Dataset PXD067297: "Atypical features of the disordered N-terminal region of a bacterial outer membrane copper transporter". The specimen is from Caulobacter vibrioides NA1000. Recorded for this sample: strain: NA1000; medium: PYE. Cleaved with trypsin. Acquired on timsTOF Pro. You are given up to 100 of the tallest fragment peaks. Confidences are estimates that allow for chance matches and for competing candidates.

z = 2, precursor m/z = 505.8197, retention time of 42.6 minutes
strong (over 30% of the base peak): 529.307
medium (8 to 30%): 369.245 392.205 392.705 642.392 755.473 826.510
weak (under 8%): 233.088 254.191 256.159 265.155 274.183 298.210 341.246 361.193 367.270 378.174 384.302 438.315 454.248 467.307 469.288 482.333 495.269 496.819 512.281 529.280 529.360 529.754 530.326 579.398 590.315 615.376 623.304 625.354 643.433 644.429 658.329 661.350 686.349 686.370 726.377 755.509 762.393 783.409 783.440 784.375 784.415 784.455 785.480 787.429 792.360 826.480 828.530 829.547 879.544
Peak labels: 265.155 (y5^2), 298.210 (LAL internal), 369.245 (b4), 482.333 (b5), 496.819 (parent-H2O^2), 512.281 (y5-NH3), 529.307 (y5), 642.392 (y6), 755.473 (y7), 826.510 (y8)
Match: ALALLPGSLR, probability 0.99
Modifications: none | Precursor error: -3.5 ppm | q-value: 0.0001 | Source protein: Glycosyltransferase (CCNA_01066, A0A0H3C6E6) | Protein's organism: Caulobacter vibrioides | Measured neutral mass: 1009.625 Da | Order taken from the database: A1-L2, P6-R10